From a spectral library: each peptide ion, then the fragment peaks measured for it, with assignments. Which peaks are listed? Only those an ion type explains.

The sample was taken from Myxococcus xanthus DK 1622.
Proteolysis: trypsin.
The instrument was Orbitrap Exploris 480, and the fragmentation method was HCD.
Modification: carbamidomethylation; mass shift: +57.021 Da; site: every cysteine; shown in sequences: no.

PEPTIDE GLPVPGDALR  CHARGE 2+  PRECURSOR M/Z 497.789
824.462=196 <y8>
807.438=18 <y8-NH3>
727.413=42 <y7>
628.342=999 <y6>
611.317=15 <y6-NH3>
531.287=33 <y5>
474.267=17 <y4>
412.736=76 <y8^2>
367.234=15 <b4>
359.240=88 <y3>
339.239=18 <a4>
314.674=306 <y6^2>
288.203=12 <y2>
271.176=12 <y2-NH3>
268.166=104 <b3>
Probability correct: 99%